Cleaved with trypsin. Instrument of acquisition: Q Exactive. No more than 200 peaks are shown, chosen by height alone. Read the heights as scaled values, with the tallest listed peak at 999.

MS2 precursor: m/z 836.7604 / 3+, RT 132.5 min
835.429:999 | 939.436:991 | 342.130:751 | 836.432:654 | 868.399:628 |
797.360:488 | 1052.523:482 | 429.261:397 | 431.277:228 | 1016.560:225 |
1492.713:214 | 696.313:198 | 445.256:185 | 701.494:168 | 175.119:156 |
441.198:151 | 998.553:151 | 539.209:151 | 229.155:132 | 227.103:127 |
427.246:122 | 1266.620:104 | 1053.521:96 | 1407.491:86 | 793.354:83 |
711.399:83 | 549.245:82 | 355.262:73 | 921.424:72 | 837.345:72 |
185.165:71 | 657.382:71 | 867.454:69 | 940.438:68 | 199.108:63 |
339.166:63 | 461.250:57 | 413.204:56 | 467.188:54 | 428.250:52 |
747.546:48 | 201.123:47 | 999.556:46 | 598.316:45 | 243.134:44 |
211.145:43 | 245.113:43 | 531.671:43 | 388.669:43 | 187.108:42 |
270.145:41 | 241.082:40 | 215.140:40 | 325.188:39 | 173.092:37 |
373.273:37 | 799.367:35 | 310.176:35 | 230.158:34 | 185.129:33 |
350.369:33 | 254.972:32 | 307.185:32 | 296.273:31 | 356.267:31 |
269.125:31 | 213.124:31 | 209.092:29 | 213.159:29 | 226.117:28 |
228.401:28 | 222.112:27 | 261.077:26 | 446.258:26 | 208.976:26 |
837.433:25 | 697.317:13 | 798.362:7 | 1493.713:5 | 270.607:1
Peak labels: y1 +R = 175.119; y4 +NME = 549.245; y5 +F = 696.313; y6 +T = 797.360; y7 +A = 868.399; y8 +A = 939.436; y9 +I = 1052.523; y11 +DV = 1266.620; y13 +PE = 1492.713; b2 +LV = 213.159; b11 = 1016.560; y8-H2O = 921.424; b7-H2O = 598.316; b8-H2O = 711.399; b11-H2O = 998.553; a2 = 185.165; internal AT = 173.092; internal IA = 185.129; internal PE-CO = 199.108; internal SL = 201.123; internal PE-H2O = 209.092; internal IP = 211.145; internal PE = 227.103; internal PED = 342.130; internal PEDV = 441.198; y5 iso1 = 697.317; y6 iso1 = 798.362; y8 iso1 = 940.438; b11-H2O iso1 = 999.556; y9 iso1 = 1053.521; y13 iso1 = 1493.713
Hits:
1) LVGATSSLSSIPEDVIAATFNMER, probability 90%
Elemental formula: C108H178N28O38S; Theoretical neutral mass: 2507.2578 Da; Precursor mass error: +0.6 ppm; Explained intensity: 54%; Cleavages seen: 10 of 23; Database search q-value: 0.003